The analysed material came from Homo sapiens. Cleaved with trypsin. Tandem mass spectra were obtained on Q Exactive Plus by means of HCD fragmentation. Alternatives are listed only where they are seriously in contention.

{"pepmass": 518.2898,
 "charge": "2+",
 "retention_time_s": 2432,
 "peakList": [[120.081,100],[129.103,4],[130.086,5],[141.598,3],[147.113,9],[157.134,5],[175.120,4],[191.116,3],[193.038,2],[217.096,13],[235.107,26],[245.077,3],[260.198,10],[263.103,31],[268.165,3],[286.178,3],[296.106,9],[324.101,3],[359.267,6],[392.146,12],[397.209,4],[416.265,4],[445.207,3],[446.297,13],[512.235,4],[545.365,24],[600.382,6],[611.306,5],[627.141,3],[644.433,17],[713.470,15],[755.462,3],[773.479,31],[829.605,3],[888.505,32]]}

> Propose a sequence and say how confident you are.
FN(+0.98)EVVSVLK, confident

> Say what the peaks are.
147.113 is y1 +K; 260.198 is y2 +L; 359.267 is y3 +V; 446.297 is y4 +S; 545.365 is y5 +V; 644.433 is y6 +V; 773.479 is y7 +E; 888.505 is y8 +N(+0.98); 263.103 is b2 +FN(+0.98); 392.146 is b3 +E; 129.103 is y1-H2O; 130.086 is y1-NH3; 755.462 is y7-H2O; 235.107 is a2; 245.077 is int(N(+0.98)E); 268.165 is int(VVS-H2O); 286.178 is int(VVS); 120.081 is F immonium

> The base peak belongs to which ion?
The ion observed at m/z 120.081 is F immonium. It represents the immonium ion of phenylalanine.

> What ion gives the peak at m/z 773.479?
The signal at m/z 773.479 is annotated y7: the last 7 residues (EVVSVLK), charge 1+.